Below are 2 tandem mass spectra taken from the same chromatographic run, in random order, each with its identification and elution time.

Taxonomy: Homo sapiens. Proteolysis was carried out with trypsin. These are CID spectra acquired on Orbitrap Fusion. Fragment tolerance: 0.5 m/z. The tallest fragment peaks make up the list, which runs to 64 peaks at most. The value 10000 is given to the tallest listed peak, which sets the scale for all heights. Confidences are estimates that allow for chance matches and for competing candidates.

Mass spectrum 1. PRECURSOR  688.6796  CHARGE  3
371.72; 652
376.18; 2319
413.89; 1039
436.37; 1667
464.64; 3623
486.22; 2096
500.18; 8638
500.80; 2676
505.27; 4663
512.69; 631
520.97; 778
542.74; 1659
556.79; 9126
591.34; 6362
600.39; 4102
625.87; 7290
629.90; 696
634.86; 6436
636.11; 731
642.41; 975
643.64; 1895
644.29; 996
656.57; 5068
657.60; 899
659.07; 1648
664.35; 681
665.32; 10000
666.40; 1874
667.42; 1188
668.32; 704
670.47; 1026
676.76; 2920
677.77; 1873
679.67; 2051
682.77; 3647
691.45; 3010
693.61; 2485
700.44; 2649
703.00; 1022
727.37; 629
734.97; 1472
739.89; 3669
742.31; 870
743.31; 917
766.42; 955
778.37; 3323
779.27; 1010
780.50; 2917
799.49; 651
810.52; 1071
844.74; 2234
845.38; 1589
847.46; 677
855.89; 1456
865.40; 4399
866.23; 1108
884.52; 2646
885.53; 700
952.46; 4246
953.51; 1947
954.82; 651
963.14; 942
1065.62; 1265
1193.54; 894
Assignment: (tmt)-QC(cam)SHEGALSSLC(cam)EK(tmt)
ID confidence: 99%
Labelled peaks: {"y3": 665.32, "b8^2": 556.79, "b7^2 or b2-18": 500.18, "b10-18^2": 634.86, "b9-18^2": 591.34, "y2": 505.27, "y5": 865.40, "y6": 952.46, "b9^2": 600.39, "p-18^3": 682.77, "b6^2": 464.64, "y4": 778.37, "b11-18^2": 691.45, "b12^2": 780.50, "b11^2": 700.44, "y1": 376.18, "y6 13C": 953.51, "b10^2": 643.64, "y3 13C": 666.40, "b5^2": 436.37, "y7": 1065.62, "y5 13C": 866.23, "y4 13C": 779.27, "y9": 1193.54, "b4": 742.31, "y5-18": 847.46, "b4^2": 371.72}
Retention time: 36.5 min

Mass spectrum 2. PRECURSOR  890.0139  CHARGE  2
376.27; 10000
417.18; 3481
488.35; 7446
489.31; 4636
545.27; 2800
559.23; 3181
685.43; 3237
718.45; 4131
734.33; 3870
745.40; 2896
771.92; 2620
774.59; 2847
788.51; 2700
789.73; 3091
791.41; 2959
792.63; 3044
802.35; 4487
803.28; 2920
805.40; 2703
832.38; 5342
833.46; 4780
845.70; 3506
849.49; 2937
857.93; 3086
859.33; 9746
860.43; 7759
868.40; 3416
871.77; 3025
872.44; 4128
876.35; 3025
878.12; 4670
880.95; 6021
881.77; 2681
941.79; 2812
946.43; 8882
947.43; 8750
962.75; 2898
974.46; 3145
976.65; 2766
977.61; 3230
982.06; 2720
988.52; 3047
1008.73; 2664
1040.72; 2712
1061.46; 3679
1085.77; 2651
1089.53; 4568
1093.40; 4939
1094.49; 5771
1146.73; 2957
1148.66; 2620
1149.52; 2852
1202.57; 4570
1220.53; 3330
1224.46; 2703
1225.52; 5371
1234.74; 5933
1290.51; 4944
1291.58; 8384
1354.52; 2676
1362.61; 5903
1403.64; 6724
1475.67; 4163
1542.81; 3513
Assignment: HVLNLLDEIENIK(tmt)
ID confidence: 99%
Labelled peaks: {"y1": 376.27, "b12": 1403.64, "p-18^2": 880.95, "b11": 1290.51, "y2": 489.31, "y8": 1202.57, "y7": 1089.53, "y11": 1542.81, "b5-18": 559.23, "y6": 974.46, "y7^2": 545.27, "b7": 805.40, "y11^2": 771.92}
Retention time: 165.0 min